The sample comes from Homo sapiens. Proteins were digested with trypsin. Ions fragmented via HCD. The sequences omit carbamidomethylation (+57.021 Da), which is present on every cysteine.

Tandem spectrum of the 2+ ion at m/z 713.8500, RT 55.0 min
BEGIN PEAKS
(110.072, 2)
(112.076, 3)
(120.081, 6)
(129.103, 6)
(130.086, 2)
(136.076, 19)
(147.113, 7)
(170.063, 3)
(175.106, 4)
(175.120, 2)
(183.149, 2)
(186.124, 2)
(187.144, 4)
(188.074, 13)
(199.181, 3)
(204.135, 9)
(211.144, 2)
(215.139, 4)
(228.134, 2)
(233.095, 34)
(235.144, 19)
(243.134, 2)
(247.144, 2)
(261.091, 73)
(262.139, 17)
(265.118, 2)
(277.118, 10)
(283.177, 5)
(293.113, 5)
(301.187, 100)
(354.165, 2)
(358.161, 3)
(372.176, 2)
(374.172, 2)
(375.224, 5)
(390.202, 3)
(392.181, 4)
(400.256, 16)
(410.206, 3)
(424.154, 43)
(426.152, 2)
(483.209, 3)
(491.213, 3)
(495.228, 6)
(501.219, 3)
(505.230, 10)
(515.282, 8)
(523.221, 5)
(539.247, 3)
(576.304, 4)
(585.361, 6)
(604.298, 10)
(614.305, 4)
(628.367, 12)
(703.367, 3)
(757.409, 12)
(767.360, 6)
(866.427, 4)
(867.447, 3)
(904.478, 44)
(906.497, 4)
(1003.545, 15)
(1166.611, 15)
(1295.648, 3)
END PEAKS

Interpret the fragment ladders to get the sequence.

The 2+ precursor at m/z 713.8500 corresponds to a neutral mass of 1425.685 Da.

y series, read from the C-terminus, beginning at water plus a proton (19.018):
y1 147.113: +128.095 = K
y2 204.135: +57.022 = G
y3 301.187: +97.052 = P
y4 400.256: +99.069 = V
y5 515.282: +115.026 = D
y6 628.367: +113.085 = L/I
y7 757.409: +129.042 = E
y8 904.478: +147.069 = F
y9 1003.545: +99.067 = V
y10 1166.611: +163.066 = Y
y11 1295.648: +129.037 = E
Last y -> MH+ (whole peptide): 131.04 = M

Beginning at a proton (1.007), read the b ions from the N-terminus:
b2 261.091: +260.084 = possibly E + M (order not shown)
b3 424.154: +163.063 = Y
b4 523.221: +99.067 = V

The sequence assigned to this spectrum is MEYVFELDVPGK, and its computed mass is 1425.685 Da. The masses do not tell L from I, so that choice is not read from the ladders.

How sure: firm
Identified fragments: imm F at 120.081 | y1-H2O+ at 129.103 | y1-NH3+ at 130.086 | imm Y at 136.076 | y1+ at 147.113 | y2-H2O+ at 186.124 | y2+ at 204.135 | EL-CO internal at 215.139 | a2+ at 233.095 | EL internal at 243.134 | VF internal at 247.144 | b2+ at 261.091 | EY-CO internal at 265.118 | FE internal at 277.118 | y3-H2O+ at 283.177 | EY internal at 293.113 | y3+ at 301.187 | ELD internal at 358.161 | EYV-H2O internal at 374.172 | FEL internal at 390.202 | EYV internal at 392.181 | y4+ at 400.256 | YVF internal at 410.206 | b3+ at 424.154 | a4+ at 495.228 | FELD internal at 505.230 | y5+ at 515.282 | b4+ at 523.221 | EYVF internal at 539.247 | y6+ at 628.367 | y7+ at 757.409 | y8+ at 904.478 | y9+ at 1003.545 | y10+ at 1166.611 | y11+ at 1295.648